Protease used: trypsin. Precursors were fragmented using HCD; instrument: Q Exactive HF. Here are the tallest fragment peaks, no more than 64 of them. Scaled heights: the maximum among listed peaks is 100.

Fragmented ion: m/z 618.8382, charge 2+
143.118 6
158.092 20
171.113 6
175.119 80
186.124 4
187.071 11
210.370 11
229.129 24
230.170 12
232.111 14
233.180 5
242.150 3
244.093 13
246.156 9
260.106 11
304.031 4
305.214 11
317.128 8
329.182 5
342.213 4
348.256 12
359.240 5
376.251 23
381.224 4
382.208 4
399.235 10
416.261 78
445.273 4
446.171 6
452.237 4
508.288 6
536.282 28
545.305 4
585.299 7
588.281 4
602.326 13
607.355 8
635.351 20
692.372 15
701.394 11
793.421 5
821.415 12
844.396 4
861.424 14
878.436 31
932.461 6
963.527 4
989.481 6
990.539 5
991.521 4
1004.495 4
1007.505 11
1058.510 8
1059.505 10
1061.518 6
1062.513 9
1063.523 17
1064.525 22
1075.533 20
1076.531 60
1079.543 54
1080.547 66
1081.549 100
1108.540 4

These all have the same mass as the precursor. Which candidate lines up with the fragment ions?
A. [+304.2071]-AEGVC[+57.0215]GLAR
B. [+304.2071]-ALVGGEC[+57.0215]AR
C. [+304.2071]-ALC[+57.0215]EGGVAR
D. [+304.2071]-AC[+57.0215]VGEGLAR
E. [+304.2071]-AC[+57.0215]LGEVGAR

Option D. Matches (b and y ions) = 9 for A, 5 for B, 5 for C, 15 for D and 7 for E.

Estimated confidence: 99%
Fragment matches: 175.12 [y_1] | 246.16 [y_2] | 359.24 [y_3] | 416.26 [y_4] | 545.31 [y_5] | 602.33 [y_6] | 701.39 [y_7] | 861.42 [y_8] | 376.25 [b_1] | 536.28 [b_2] | 635.35 [b_3] | 692.37 [b_4] | 821.42 [b_5] | 878.44 [b_6] | 991.52 [b_7] | 158.09 [y_1-NH3] | 229.13 [y_2-NH3] | 342.21 [y_3-NH3] | 399.24 [y_4-NH3] | 585.30 [y_6-NH3] | 844.40 [y_8-NH3] | 348.26 [a_1] | 508.29 [a_2] | 607.36 [a_3] | 793.42 [a_5] | 963.53 [a_7] | 143.12 [GL-CO internal] | 171.11 [GL internal] | 187.07 [GE internal] | 232.11 [C[+57.0215]V-CO internal] | 242.15 [GLA internal] | 244.09 [GEG internal] | 260.11 [C[+57.0215]V internal] | 317.13 [C[+57.0215]VG internal] | 446.17 [C[+57.0215]VGE internal] | 305.21 [whole tag]